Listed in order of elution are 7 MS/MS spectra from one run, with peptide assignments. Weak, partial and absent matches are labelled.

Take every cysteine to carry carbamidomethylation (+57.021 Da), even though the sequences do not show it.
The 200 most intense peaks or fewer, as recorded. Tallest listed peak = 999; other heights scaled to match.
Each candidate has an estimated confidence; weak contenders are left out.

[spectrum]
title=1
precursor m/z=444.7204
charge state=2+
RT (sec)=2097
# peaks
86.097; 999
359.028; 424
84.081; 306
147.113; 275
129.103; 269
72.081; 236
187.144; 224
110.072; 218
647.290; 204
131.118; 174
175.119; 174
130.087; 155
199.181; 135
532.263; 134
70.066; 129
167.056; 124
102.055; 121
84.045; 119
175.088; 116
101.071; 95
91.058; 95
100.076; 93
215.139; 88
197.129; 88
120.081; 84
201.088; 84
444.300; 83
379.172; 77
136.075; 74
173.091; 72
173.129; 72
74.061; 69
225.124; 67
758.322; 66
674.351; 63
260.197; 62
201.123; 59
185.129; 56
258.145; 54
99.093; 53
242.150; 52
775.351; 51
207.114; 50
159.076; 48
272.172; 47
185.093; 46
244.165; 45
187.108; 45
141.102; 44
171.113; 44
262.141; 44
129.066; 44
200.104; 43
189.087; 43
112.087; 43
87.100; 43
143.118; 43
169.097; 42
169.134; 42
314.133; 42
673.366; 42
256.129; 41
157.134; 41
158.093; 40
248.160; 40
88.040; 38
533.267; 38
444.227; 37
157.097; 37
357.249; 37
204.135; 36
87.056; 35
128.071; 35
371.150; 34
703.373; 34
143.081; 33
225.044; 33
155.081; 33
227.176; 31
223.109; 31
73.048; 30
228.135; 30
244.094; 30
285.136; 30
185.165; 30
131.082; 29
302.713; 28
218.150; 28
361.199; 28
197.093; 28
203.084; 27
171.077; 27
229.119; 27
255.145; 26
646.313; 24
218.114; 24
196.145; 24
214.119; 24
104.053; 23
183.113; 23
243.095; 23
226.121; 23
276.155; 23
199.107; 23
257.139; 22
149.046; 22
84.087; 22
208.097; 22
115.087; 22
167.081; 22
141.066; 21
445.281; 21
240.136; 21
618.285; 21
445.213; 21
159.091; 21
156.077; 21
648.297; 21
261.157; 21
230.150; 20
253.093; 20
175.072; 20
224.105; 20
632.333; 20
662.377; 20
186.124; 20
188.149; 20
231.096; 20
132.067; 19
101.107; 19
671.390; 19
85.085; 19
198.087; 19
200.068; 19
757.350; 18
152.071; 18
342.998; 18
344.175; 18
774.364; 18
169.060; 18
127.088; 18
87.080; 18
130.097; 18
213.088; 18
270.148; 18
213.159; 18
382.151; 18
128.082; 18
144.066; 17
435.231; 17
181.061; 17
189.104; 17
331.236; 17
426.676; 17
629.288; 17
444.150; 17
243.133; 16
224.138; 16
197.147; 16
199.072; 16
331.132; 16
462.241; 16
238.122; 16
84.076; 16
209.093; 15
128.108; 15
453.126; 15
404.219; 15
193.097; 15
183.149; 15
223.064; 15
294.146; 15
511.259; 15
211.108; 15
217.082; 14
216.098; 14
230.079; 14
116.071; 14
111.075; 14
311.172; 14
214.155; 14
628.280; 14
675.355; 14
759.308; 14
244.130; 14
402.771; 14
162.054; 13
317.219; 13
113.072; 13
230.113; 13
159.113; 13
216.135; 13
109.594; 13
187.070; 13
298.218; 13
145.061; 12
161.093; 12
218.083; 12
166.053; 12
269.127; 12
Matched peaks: no ion series assigned
Match: unknown

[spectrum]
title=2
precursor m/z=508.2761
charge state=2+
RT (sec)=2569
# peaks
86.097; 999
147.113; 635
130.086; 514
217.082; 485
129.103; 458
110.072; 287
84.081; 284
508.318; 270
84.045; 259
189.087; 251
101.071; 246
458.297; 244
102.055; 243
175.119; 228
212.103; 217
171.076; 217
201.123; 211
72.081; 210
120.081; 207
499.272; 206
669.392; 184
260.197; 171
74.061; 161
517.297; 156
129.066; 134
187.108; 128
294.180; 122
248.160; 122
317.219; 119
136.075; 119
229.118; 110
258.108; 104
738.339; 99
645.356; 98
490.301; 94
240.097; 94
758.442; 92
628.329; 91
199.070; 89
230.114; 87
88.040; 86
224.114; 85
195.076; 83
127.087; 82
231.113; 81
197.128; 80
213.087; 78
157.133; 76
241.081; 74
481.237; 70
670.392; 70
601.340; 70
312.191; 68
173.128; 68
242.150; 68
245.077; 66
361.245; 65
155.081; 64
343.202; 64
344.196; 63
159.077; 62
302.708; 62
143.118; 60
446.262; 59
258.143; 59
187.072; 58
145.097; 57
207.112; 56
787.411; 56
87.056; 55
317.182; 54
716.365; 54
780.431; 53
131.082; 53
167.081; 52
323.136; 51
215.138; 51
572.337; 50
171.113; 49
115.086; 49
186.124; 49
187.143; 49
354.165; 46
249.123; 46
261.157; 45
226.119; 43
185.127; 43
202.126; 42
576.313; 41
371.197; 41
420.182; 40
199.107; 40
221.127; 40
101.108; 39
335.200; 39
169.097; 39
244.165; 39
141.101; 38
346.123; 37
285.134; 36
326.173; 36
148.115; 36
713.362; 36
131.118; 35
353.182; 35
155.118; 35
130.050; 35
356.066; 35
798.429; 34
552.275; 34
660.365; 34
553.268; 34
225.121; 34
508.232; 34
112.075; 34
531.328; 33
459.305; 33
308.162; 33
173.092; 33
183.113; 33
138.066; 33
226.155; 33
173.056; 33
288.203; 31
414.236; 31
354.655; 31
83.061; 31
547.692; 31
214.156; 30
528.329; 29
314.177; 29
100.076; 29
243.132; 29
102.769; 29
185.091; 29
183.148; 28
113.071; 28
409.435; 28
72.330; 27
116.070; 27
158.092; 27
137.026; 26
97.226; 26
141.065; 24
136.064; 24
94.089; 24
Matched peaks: Imm-E-H2O (84.045), Imm-K-NH3 (84.081), Imm-L/I (86.097), a1 (101.071), Imm-K (101.108), Imm-E (102.055), y1-H2O (129.103), y1-NH3 (130.086), y1 (147.113), y1 M+1 (148.115), a2 (230.114), b2-H2O (240.097), b2-NH3 (241.081), b2 (258.108), y2 (260.197), y6-H2O²⁺ (314.177), y3 (317.219), a3 (343.202), b3-H2O (353.182), b3-NH3 (354.165), y4 (446.262), b4-H2O (481.237), p-H2O²⁺ (499.272), y5 (517.297), b5-H2O (552.275), y6-NH3 (628.329), y6 (645.356), b7-H2O (738.339), y7 (758.442)
Match: QELQAEGIK
Assignment confidence: confident, 99%
Calculated mass: 1014.5346 Da | Order not shown by the fragments: Q1-E2

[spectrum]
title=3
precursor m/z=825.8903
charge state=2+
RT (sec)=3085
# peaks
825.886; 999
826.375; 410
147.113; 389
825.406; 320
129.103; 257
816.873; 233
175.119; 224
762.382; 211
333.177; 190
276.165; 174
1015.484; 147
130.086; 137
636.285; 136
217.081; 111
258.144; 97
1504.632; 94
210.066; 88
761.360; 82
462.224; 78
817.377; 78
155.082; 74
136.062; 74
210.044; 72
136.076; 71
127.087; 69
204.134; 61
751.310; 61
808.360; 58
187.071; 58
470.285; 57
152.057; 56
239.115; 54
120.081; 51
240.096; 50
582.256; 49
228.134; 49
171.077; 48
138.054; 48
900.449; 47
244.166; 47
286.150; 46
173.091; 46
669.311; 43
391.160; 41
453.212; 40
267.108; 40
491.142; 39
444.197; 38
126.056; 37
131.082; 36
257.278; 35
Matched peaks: y1-H2O (129.103), y1-NH3 (130.086), y1 (147.113), internal EG (187.071), internal SE (217.081), y2-H2O (258.144), b2 (286.150), y3 (333.177), y4 (462.224), y6 (636.285), y7 (751.310), y13²⁺ (761.360), p-H2O²⁺ (816.873), p-H2O²⁺ M+1 (817.377), p²⁺ (825.886), b7 (900.449), b8 (1015.484), b13 (1504.632)
Match: EREQLMIDSSEGEK
Assignment confidence: likely, 80%

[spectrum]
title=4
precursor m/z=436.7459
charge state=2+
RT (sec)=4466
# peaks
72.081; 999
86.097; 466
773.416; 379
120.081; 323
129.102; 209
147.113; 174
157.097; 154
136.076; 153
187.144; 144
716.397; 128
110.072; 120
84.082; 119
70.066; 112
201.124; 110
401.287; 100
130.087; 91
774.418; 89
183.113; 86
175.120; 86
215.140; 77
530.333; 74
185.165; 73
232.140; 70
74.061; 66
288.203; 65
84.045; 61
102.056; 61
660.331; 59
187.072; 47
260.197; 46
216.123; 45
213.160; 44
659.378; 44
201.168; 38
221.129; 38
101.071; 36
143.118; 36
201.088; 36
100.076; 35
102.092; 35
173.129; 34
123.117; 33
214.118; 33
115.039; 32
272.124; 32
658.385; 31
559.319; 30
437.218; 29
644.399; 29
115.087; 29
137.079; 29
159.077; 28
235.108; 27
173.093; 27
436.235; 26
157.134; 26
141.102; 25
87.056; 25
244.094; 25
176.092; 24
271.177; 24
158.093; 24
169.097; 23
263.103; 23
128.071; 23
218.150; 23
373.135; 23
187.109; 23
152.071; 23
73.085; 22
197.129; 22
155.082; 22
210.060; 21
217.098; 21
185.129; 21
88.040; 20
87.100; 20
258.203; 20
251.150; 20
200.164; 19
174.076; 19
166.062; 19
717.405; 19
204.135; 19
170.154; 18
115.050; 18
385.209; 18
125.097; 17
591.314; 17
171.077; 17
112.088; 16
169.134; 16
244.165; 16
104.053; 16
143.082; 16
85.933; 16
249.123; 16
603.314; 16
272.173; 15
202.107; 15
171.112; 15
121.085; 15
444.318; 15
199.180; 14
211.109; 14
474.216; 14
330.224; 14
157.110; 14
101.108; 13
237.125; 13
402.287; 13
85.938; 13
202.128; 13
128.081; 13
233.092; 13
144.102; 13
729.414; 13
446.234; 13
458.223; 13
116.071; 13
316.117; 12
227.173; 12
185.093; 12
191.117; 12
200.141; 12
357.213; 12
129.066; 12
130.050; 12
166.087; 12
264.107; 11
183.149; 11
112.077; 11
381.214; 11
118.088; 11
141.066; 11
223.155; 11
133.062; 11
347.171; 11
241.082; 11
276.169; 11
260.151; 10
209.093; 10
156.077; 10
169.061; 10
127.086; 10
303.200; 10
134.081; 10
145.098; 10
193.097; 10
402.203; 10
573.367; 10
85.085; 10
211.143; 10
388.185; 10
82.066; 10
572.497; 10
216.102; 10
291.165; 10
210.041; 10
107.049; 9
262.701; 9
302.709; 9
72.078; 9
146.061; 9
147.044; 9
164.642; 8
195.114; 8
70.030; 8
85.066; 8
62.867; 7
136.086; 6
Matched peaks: Imm-V (72.081), Imm-V M+1 (73.085), Imm-E-H2O (84.045), Imm-L/I (86.097), internal GG-CO (87.056), Imm-L/I M+1 (87.100), Imm-E (102.056), Imm-R-NH3 (112.088), internal GG (115.050), a2 (129.102), b2 (157.097), internal GE-CO (159.077), internal GE-H2O (169.061), internal GE (187.072), b3 (214.118), internal GGE (244.094), y2-NH3 (271.177), y2 (288.203), internal GEE (316.117), internal GGEE (373.135), y3 (401.287), y3 M+1 (402.287), y4 (530.333), y5 (659.378), y6 (716.397), y6 M+1 (717.405), y7 (773.416), y7 M+1 (774.418)
Match: VGGEEIRL
Assignment confidence: probable, 90%
Calculated mass: 871.4763 Da | Order not shown by the fragments: R7-L8

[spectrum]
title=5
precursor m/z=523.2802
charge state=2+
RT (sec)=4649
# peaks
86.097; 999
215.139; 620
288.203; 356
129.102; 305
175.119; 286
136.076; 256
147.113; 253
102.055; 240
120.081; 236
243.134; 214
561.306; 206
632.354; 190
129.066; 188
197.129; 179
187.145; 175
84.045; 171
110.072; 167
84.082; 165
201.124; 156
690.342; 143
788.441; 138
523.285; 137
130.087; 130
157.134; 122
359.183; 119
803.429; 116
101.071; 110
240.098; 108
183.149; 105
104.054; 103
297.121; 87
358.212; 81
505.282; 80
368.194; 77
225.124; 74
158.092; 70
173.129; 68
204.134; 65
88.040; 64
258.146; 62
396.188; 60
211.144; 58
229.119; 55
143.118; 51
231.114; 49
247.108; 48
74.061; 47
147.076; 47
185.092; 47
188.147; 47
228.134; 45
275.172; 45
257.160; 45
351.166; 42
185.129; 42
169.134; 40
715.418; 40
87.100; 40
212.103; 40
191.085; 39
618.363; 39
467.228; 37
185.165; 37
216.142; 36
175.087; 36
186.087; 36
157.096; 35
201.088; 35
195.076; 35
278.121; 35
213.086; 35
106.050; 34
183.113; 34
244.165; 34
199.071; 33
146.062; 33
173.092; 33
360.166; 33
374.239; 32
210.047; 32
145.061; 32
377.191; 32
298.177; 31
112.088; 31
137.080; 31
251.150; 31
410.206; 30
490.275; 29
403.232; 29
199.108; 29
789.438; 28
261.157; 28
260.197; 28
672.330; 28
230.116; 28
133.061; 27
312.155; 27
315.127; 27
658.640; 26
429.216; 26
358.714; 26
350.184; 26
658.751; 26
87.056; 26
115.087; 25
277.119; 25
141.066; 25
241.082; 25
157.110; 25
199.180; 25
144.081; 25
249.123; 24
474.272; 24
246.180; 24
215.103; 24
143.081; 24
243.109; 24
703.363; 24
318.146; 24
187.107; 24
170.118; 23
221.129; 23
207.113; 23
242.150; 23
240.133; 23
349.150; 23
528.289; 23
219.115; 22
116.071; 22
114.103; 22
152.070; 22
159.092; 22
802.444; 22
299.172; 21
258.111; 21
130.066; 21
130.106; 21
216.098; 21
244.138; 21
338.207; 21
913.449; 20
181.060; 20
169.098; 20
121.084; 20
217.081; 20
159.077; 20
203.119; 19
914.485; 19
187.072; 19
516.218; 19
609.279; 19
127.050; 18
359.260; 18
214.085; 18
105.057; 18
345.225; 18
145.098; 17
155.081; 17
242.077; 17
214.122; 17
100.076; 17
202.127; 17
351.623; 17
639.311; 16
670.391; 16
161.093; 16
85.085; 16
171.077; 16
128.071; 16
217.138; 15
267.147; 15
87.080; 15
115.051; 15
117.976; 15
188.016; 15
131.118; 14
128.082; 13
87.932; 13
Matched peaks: Imm-E-H2O (84.045), Imm-L/I (86.097), Imm-L/I M+1 (87.100), Imm-D (88.040), a1 (102.055), Imm-R-NH3 (112.088), y1-H2O (157.110), y1-NH3 (158.092), y1 (175.119), a2 (215.139), a2 M+1 (216.142), b2-H2O (225.124), b2 (243.134), b2 M+1 (244.138), y2 (288.203), b3-H2O (338.207), y3 (403.232), y4 (474.272), y5 (561.306), y6-H2O (672.330), y6 (690.342), y7 (803.429)
Match: ELLESADIR
Assignment confidence: likely, 80%

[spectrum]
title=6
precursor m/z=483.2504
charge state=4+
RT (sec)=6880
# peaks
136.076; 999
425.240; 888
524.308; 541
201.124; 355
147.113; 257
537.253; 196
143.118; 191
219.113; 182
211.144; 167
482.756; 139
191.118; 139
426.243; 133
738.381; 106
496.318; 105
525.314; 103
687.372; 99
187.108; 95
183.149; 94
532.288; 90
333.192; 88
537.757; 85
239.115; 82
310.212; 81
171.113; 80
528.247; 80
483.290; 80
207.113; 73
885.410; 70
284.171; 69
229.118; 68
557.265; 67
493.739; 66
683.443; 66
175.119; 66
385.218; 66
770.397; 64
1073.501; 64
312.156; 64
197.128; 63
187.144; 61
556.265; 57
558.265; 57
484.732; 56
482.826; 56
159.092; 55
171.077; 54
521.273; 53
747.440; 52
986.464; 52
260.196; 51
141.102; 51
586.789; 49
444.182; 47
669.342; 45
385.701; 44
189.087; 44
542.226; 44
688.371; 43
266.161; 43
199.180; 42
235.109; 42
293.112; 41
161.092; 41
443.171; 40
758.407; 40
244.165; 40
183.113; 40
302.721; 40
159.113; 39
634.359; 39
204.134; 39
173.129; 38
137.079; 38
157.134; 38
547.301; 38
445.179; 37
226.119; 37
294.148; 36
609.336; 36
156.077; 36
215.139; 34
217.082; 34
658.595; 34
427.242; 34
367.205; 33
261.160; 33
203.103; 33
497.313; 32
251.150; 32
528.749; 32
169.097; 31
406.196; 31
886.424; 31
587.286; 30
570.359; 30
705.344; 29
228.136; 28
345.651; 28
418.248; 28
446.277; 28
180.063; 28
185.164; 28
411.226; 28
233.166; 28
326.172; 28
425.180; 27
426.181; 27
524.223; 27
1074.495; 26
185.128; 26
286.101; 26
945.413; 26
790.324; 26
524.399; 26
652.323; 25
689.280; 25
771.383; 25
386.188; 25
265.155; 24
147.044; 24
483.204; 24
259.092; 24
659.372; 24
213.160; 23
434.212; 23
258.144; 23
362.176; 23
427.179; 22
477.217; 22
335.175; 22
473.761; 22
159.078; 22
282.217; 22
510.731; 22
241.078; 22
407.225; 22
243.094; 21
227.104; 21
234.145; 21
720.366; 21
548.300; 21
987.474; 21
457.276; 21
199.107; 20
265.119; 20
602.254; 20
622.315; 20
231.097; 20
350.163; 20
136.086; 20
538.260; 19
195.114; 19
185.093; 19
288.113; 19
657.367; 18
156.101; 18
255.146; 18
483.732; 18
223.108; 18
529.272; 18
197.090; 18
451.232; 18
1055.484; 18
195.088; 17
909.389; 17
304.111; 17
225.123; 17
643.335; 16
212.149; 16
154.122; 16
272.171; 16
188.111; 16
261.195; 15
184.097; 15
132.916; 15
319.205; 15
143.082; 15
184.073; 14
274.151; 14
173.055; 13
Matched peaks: no ion series assigned
Match: not identified

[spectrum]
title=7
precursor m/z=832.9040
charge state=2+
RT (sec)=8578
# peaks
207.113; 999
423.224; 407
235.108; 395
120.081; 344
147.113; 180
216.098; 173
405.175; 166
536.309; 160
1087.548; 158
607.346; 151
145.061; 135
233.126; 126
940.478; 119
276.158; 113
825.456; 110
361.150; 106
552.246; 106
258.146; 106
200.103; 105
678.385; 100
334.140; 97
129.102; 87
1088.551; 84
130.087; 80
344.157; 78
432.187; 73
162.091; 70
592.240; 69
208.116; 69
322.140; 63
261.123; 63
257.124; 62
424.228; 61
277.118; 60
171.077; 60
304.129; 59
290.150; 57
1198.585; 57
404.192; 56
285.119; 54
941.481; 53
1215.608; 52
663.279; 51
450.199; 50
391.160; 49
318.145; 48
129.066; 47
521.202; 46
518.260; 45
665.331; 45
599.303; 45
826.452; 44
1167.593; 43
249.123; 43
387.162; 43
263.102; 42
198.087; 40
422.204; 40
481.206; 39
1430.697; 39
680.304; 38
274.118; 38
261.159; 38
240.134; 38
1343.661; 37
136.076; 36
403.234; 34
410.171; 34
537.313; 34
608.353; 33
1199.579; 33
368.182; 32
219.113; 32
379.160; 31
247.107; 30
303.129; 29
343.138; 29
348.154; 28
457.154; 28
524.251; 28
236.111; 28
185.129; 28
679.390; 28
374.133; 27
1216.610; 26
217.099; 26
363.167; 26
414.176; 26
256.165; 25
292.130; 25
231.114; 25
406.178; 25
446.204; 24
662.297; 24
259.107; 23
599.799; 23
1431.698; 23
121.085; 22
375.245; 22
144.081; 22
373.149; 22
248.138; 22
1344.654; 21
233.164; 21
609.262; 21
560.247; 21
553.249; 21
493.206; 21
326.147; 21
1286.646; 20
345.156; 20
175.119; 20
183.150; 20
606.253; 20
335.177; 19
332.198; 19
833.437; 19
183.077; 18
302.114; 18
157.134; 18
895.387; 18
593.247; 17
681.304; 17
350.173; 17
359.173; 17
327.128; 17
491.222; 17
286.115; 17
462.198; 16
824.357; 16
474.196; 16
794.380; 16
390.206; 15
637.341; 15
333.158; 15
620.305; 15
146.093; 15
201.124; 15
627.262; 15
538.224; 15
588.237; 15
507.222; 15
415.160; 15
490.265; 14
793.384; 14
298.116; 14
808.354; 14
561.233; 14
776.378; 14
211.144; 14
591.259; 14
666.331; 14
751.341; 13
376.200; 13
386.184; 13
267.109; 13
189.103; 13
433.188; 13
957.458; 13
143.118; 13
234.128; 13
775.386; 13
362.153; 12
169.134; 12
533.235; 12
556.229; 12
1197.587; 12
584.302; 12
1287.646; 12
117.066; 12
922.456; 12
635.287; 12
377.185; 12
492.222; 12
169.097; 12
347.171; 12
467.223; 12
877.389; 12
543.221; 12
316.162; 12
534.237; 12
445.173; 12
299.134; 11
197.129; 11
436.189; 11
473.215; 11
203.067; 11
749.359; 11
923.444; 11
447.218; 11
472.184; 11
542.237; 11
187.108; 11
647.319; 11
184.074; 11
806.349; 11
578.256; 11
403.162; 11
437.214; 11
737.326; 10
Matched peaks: no ion series assigned
Match: no confident match

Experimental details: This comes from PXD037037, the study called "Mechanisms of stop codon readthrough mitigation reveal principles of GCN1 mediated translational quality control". The study covers Caenorhabditis elegans and Homo sapiens. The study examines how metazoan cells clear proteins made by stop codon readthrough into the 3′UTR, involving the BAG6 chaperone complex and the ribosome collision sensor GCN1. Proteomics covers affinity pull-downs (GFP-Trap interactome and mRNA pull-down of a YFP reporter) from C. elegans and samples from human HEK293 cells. The protease used was trypsin. MS/MS on Q Exactive HF, fragmentation by HCD.